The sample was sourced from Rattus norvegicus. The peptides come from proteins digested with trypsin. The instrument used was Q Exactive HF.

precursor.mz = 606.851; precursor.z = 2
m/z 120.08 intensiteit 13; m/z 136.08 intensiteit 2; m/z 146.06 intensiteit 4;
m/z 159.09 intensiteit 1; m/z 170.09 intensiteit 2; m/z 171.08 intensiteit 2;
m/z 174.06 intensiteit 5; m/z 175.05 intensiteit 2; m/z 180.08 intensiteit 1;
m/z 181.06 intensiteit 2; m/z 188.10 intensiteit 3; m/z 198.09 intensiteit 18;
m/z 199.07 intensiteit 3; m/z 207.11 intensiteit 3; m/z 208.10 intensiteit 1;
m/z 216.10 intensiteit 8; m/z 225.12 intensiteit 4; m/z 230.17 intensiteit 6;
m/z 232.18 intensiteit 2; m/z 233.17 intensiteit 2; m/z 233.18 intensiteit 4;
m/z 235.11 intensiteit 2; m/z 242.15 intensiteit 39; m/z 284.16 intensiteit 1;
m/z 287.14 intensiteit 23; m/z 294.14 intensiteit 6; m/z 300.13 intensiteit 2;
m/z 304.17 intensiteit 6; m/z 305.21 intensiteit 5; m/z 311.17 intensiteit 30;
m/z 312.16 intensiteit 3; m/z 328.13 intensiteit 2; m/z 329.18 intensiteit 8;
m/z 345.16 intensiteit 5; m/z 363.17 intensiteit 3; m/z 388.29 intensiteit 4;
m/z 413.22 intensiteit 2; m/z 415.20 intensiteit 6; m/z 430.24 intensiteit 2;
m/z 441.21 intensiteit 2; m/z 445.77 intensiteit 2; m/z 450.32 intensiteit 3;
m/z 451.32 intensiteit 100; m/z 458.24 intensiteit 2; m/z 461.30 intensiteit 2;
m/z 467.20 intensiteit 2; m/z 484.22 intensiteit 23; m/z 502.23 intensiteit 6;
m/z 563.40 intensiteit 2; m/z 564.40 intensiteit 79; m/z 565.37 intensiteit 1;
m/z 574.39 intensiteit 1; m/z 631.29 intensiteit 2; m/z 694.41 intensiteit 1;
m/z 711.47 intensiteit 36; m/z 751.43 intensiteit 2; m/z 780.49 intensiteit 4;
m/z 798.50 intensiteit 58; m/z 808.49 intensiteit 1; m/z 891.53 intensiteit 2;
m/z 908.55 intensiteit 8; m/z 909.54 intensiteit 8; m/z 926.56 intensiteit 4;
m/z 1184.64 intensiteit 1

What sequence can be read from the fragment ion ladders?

Precursor m/z 606.851 at 2+ works out to 1211.687 Da neutral mass.

From a start of water plus a proton (19.018), the y ions read from the C-terminal end:
y1 451.32: +432.30 = K(+304.21)
y2 564.40: +113.08 = L/I
y3 711.47: +147.07 = F
y4 798.50: +87.03 = S
y5 926.56: +128.06 = Q
Remaining mass between the last y ion and MH+: 286.13 = a gap that this step does not resolve

Reading from the N-terminal end, the b series starts at a proton (1.007):
b1 174.06: +173.05 = M with the terminal +42.01
b2 287.14: +113.08 = L/I
b3 415.20: +128.06 = Q
b4 502.23: +87.03 = S
What remains between the final b ion and the whole peptide (MH+, less water)? 692.45 = a gap that this step does not resolve

Matched to [+42.0106]-MLQSFIK[+304.2071], 1211.691 Da calc. The ladders do not distinguish L from I.

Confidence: near certain
Peak identities:
m/z 120.08: immonium F
m/z 146.06: a1+
m/z 174.06: b1+
m/z 188.10: internal QS-CO
m/z 198.09: internal QS-H2O
m/z 207.11: internal SF-CO
m/z 216.10: internal QS
m/z 235.11: internal SF
m/z 242.15: internal LQ
m/z 287.14: b2+
m/z 305.21: whole tag
m/z 311.17: internal LQS-H2O
m/z 329.18: internal LQS
m/z 345.16: internal QSF-H2O
m/z 363.17: internal QSF
m/z 415.20: b3+
m/z 451.32: y1+
m/z 484.22: b4-H2O+
m/z 502.23: b4+
m/z 564.40: y2+
m/z 631.29: b5-H2O+
m/z 711.47: y3+
m/z 780.49: y4-H2O+
m/z 798.50: y4+
m/z 908.55: y5-H2O+
m/z 909.54: y5-NH3+
m/z 926.56: y5+